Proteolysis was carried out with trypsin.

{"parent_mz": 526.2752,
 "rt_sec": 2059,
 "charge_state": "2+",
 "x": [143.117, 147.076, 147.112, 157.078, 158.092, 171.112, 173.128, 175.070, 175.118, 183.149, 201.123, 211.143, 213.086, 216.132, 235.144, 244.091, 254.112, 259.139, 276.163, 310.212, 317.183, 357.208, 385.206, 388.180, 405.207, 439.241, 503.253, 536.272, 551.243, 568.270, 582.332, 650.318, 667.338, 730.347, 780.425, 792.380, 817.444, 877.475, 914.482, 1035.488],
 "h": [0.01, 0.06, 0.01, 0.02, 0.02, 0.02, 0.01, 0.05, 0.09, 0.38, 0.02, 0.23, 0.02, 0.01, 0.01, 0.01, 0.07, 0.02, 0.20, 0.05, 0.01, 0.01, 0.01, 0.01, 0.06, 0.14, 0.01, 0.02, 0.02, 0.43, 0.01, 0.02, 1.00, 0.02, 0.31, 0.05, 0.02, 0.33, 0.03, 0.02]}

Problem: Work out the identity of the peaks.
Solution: a2 147.08, y1-NH3 158.09, b2 175.07, y1 175.12, int(PI-CO) 183.15, int(PI) 211.14, b3-H2O 254.11, y2-NH3 259.14, y2 276.16, int(PIV) 310.21, b4 385.21, y3-NH3 388.18, y3 405.21, y7++ 439.24, y4-NH3 551.24, y4 568.27, y5-NH3 650.32, y5 667.34, y6 780.43, y7 877.48

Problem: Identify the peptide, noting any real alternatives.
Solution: SSPIVYETR (confidence 0.99)

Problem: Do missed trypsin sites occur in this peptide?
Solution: Missed cleavages: none.